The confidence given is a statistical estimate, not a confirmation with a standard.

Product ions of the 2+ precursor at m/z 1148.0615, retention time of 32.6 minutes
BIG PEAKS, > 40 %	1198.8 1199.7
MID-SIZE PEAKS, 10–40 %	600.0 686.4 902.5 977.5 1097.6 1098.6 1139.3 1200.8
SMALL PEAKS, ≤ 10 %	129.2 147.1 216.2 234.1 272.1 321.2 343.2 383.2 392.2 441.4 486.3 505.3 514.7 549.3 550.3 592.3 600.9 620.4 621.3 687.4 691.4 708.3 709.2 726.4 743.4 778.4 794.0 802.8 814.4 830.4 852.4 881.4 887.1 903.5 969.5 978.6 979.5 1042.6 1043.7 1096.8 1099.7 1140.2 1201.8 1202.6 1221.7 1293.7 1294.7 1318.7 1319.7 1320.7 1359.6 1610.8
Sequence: VSRVEDGSFPGGGNTGSVSLASSK (firm)
Mods: none | Error: -2.4 ppm | Share of listed intensity explained: 22% | Bond coverage: 12 of 23 | Organism: Mus musculus | Residues the ladder does not order: V1-R3, V4-D6, G7-S8, P10-G16
Fragment ions: 1139.3 [precursor-H2O++], 686.4 [b6], 977.5 [b9], 592.3 [y6], 978.6 [b9 isotope], 1318.7 [y15], 321.2 [y3], 392.2 [y4], 687.4 [b6 isotope], 1319.7 [y15 isotope], 505.3 [y5], 691.4 [y7], 234.1 [y2], 830.4 [b8], 147.1 [y1], 129.2 [y1-H2O], 778.4 [y8], 343.2 [b3], 216.2 [y2-H2O]

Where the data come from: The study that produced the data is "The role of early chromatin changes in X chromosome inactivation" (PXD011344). Sample origin: Mus musculus. Sample details: strain: TX1072 female embryonic stem cell line or derived clone; material: embryonic stem cell nuclear extract; extract: anti-FLAG immunoprecipitation, on-bead digest. The proteins had been digested by trypsin. Tandem mass spectra were obtained on Orbitrap Fusion by means of HCD fragmentation. Low-resolution MS/MS; allow 0.5 m/z on fragment masses.